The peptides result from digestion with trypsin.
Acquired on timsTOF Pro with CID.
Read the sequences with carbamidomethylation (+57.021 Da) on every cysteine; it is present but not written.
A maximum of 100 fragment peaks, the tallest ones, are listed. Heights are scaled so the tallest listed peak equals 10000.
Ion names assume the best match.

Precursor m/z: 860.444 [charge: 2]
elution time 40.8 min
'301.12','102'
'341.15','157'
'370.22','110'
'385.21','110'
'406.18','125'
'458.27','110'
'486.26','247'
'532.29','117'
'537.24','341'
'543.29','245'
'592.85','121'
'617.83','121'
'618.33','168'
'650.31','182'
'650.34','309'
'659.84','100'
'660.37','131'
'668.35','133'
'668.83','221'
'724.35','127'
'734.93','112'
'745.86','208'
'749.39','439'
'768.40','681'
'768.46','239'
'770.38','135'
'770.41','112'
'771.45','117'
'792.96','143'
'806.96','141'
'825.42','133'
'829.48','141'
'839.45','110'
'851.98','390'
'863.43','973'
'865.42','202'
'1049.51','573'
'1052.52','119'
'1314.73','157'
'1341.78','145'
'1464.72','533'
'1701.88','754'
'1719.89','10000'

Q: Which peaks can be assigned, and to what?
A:
| m/z | ion |
|---|---|
| 406.18 | y3 +ACR |
| 537.24 | y4 +M |
| 650.31 | y5 +I |
| 749.39 | y6 +V |
| 863.43 | y7 +N |
| 1049.51 | y8 +W |
| 617.83 | y10++ +GK |
| 668.35 | y11++ +T |
| 1464.72 | y12 +E |
| 768.40 | y13++ +A |
| 385.21 | b4 |
| 486.26 | b5 +T |
| 1314.73 | b12 |
| 659.84 | y11-NH3++ |
| 724.35 | y12-NH3++ |
| 839.45 | b8-H2O |
| 1719.89 | precursor |
| 618.33 | y10++ 13C |

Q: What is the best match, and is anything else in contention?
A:
* ALAETGKWNVIMACR | very strong

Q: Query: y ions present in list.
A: y3, y4, y5, y6, y7, y8, y10, y11, y12 and y13.

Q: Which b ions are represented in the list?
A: b4, b5 and b12.

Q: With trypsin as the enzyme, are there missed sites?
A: Missed cleavage count: 1; located after K7.